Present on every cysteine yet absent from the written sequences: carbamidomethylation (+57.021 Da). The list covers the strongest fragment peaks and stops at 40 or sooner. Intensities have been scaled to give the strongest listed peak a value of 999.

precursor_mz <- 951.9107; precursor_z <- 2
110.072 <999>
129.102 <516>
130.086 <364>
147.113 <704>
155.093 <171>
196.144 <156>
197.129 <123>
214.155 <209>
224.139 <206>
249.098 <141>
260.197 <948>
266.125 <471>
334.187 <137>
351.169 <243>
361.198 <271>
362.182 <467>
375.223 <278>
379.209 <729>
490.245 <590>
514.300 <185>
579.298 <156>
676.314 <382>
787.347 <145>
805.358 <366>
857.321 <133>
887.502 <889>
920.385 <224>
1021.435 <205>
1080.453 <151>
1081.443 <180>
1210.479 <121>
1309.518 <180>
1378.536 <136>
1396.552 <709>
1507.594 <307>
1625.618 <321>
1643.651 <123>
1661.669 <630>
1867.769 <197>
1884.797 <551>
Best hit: QLHQSCQTDEGEDDLK
Chance of being right: 99%
Modifications: only the fixed ones
Molecular formula: C75H119N23O33S
Bond coverage: 12 of 15
Residues whose order the peaks leave open: Q1-L2, C6-Q7, G11-E12
Peak labels: 147.113 is y1+ +K, 260.197 is y2+ +L, 375.223 is y3+ +D, 490.245 is y4+ +D, 676.314 is y6+ +GE, 805.358 is y7+ +E, 920.385 is y8+ +D, 1021.435 is y9+ +T, 1309.518 is y11+ +CQ, 1396.552 is y12+ +S, 1661.669 is y14+ +HQ, 379.209 is b3+ +QLH, 129.102 is y1-H2O+, 130.086 is y1-NH3+, 787.347 is y7-H2O+, 1378.536 is y12-H2O+, 1507.594 is y13-NH3+, 224.139 is b2-H2O+, 361.198 is b3-H2O+, 362.182 is b3-NH3+, 1080.453 is b9-H2O+, 1081.443 is b9-NH3+, 1210.479 is b10-NH3+, 1625.618 is b14-H2O+, 214.155 is a2+, 266.125 is int HQ, 110.072 is immonium H

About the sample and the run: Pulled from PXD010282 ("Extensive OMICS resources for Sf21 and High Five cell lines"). Organisms in this study: Spodoptera frugiperda and Trichoplusia ni. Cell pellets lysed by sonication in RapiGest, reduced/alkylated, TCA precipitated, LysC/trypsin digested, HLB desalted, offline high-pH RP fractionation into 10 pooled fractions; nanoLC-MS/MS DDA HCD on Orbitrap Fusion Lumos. The sample: strain: Sf21; material: cells; extract: tryptic peptides, high pH reversed-phase prefractionated; method: MaxQuant Andromeda peak list, HCD FTMS. The protease here was trypsin. Multiply charged fragments may be listed at their singly charged m/z, since the data were charge-deconvoluted.